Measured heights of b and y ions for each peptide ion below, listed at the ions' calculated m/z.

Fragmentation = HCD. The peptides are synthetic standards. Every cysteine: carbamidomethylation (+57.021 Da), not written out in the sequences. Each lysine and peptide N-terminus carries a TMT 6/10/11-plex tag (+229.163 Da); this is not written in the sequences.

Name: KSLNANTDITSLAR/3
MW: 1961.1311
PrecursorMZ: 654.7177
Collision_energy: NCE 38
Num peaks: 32
175.119 46 y1
246.156 6 y2
294.218 10 b1^2
337.734 22 b2^2
359.240 4 y3
394.276 22 b3^2
446.272 10 y4
451.297 54 b4^2
486.816 19 b5^2
543.837 30 b6^2
547.320 20 y5
587.428 5 b1
594.361 9 b7^2
651.875 100 b8^2
660.404 49 y6
674.460 4 b2
708.417 12 b9^2
758.940 6 b10^2
775.431 14 y7
787.544 2 b3
802.456 4 b11^2
876.479 11 y8
894.517 10 b13^2
901.587 5 b4
972.624 2 b5
990.521 9 y9
1061.559 8 y10
1086.667 2 b6
1175.601 8 y11
1288.686 2 y12
1302.742 1 b8
1375.718 4 y13

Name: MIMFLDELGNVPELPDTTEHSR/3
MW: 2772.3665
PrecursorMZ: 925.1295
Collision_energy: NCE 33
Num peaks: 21
262.151 4 y2
361.211 12 b1
399.210 11 y3
471.717 9 y8^2
474.295 14 b2
528.253 4 y4
605.335 32 b3
629.300 8 y5
641.307 9 y11^2
730.348 25 y6
752.404 48 b4
865.488 36 b5
942.428 64 y8
980.515 43 b6
1055.512 15 y9
1109.557 66 b7
1184.554 10 y10
1222.641 10 b8
1279.663 11 b9
1281.607 100 y11
1393.706 14 b10

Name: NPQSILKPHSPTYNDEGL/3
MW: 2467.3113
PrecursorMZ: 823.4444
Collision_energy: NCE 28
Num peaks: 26
132.102 2 y1
189.123 3 y2
318.166 1 y3
344.213 12 b1
547.236 3 y5
569.324 2 b3
620.395 100 b7^2
656.357 3 b4
668.921 2 b8^2
710.299 2 y6
737.451 39 b9^2
769.441 4 b5
780.967 45 b10^2
850.446 2 y13^2
880.017 6 b12^2
882.525 3 b6
908.400 13 y8
961.549 7 b13^2
995.432 6 y9
1018.570 7 b14^2
1063.060 5 y17^2
1076.084 6 b15^2
1140.605 4 b16^2
1169.116 2 b17^2
1229.543 14 y11
1239.782 2 b7

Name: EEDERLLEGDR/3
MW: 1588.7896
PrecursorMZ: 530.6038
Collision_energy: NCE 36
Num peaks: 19
175.119 50 y1
347.167 11 y3
359.213 5 b1
429.743 13 y7^2
444.717 8 b5^2
476.210 10 y4
488.255 7 b2
494.265 100 y8^2
501.259 2 b6^2
551.778 2 y9^2
557.801 2 b7^2
589.294 10 y5
603.282 66 b3
616.299 3 y10^2
622.322 5 b8^2
650.833 3 b9^2
702.378 9 y6
708.346 28 b10^2
732.325 4 b4